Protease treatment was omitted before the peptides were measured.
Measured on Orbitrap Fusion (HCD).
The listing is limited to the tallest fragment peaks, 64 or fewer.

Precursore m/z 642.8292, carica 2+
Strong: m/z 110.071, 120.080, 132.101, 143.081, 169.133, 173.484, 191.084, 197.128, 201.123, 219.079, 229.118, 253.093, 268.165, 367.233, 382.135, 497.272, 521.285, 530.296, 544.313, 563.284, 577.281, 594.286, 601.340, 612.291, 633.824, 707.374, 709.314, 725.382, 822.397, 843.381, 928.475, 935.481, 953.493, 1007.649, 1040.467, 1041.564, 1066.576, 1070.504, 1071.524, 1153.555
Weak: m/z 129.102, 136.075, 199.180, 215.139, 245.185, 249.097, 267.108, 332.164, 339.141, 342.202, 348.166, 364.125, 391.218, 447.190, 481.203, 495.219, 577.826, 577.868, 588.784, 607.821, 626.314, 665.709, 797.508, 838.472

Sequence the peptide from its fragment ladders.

The uncharged mass of the precursor at m/z 642.8292 (2+) is 1283.644 Da.

y series (read from the C-terminus; start 19.018, water plus a proton):
y1 132.101: +113.083 = L/I
y2 245.185: +113.084 = L/I
y4 497.272: +252.087 = a gap consistent with D + H
y5 626.314: +129.042 = E
y6 725.382: +99.068 = V
y7 838.472: +113.090 = L/I
y8 953.493: +115.021 = D
y9 1066.576: +113.083 = L/I
Difference between MH+ and the last y ion: 218.08 = a gap consistent with A + M(+15.99), or M + S

b ions, from the N-terminus, starting at a proton (1.007):
b2 219.079: +218.072 = a gap consistent with A + M(+15.99), or M + S
b3 332.164: +113.085 = L/I
b4 447.190: +115.026 = D
b? 1040.467: +593.277 = a gap, not read here
b? 1153.555: +113.088 = L/I
What remains between the final b ion and the whole peptide (MH+, less water)? 113.09 = L/I

What the steps support is (218.072 Da)LDLVE(252.087 Da)LL; they leave the rest open. Mass does not tell L from I, so L stands for either.

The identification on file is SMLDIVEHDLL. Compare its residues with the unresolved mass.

218.072 = SM (calculated 218.073)
252.087 = HD (calculated 252.086)
The peptide's calculated mass is 1283.643 Da.

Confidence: 99%
Fragment matches: y1 +L 132.101, y2 +L 245.185, y4 +HD 497.272, y5 +E 626.314, y6 +V 725.382, y7 +I 838.472, y8 +D 953.493, y9 +L 1066.576, b2 +SM 219.079, b3 +L 332.164, b4 +D 447.190, b9 1040.467, b10 +L 1153.555, b10++ 577.281, y3-H2O 342.202, y6-H2O 707.374, y8-H2O 935.481, a2 191.084, parent-H2O++ 633.824, EHD-H2O internal 364.125, EHD internal 382.135, VEHD internal 481.203, EHDL internal 495.219, H immonium 110.071